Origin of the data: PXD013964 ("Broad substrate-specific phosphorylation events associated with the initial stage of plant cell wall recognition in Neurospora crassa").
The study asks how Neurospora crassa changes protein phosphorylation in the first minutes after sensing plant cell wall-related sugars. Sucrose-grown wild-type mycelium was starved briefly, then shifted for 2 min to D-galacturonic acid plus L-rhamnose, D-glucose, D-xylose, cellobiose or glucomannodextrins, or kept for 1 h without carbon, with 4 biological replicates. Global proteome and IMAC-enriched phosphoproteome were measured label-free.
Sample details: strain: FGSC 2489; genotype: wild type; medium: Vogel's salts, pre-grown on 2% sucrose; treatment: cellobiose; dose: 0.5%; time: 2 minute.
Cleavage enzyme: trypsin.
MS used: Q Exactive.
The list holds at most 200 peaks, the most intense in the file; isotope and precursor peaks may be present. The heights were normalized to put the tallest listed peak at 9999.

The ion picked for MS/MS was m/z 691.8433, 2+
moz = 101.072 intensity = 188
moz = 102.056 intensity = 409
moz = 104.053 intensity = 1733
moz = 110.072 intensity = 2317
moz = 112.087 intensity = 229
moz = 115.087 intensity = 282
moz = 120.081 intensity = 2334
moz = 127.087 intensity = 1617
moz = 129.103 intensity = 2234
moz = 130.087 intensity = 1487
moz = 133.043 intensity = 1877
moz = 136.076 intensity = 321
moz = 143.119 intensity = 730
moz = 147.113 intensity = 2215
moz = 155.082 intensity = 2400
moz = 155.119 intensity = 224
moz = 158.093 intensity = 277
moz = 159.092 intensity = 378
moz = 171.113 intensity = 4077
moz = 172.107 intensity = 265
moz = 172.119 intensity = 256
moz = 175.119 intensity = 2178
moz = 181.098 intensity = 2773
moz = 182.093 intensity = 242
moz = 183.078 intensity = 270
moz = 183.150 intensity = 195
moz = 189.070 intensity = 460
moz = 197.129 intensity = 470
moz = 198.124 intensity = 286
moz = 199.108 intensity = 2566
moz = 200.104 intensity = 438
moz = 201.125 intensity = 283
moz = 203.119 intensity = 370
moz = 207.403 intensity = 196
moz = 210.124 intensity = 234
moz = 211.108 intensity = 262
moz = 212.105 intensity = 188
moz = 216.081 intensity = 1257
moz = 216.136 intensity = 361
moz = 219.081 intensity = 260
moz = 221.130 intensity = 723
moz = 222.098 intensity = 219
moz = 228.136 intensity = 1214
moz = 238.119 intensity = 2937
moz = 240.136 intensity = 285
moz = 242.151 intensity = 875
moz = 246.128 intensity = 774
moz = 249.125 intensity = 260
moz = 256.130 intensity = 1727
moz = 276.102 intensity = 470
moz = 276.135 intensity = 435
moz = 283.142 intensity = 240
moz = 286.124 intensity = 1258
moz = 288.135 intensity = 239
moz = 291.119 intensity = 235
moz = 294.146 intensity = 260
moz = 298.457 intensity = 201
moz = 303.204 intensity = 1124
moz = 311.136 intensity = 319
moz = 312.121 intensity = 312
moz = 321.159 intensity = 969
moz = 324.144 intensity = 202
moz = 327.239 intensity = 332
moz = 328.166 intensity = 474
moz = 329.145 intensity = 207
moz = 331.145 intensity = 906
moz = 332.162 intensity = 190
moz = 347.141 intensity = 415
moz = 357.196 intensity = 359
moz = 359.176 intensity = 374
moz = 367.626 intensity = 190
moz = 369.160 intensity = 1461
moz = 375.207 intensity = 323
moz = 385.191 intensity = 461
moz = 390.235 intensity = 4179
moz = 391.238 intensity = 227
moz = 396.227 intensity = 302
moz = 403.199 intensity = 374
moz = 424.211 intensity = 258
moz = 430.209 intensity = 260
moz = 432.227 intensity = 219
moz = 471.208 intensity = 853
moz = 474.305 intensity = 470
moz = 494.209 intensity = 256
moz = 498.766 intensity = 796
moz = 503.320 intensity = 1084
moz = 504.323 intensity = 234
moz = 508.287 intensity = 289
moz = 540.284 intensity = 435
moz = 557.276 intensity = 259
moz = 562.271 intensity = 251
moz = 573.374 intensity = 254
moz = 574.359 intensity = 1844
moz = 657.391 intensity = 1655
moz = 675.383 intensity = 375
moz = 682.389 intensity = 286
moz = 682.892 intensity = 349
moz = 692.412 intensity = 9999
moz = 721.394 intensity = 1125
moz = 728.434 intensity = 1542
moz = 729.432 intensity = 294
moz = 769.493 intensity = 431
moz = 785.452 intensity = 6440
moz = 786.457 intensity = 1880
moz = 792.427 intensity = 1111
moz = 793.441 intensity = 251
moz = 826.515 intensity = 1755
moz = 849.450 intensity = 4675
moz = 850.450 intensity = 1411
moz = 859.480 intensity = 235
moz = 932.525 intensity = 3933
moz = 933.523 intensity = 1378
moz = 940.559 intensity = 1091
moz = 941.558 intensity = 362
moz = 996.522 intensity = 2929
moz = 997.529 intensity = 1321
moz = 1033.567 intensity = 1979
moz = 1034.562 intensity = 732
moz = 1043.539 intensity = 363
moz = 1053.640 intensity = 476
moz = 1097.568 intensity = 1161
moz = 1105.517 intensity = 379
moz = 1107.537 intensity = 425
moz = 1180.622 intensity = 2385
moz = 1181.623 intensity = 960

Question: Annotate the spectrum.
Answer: 147.113 -> y1, 303.204 -> y3, 390.235 -> y4, 503.320 -> y5, 574.359 -> y6, 721.394 -> y7, 792.427 -> y8, 849.450 -> y9, 996.522 -> y10, 498.766 -> y10^2, 1097.568 -> y11, 189.070 -> b2, 286.124 -> b3, 129.103 -> y1-18, 130.087 -> y1-17, 657.391 -> y7-64, 728.434 -> y8-64, 785.452 -> y9-64, 932.525 -> y10-64, 1033.567 -> y11-64, 540.284 -> y11-18^2, 369.160 -> b4-18, 238.119 -> internal-GPT-18, 256.130 -> internal-GPT, 276.102 -> internal-GAM[+15.9949], 276.135 -> internal-FGA, 347.141 -> internal-GAM[+15.9949]A, 403.199 -> internal-GPTF, 104.053 -> imm. M, 120.081 -> imm. F, 391.238 -> y4 isotope, 504.323 -> y5 isotope, 729.432 -> y8-64 isotope, 786.457 -> y9-64 isotope, 850.450 -> y9 isotope, 933.523 -> y10-64 isotope, 997.529 -> y10 isotope, 1034.562 -> y11-64 isotope

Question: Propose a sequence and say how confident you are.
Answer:
* MGPTFGAM[+15.9949]ALSGVK: firm

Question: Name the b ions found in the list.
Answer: b2 and b3.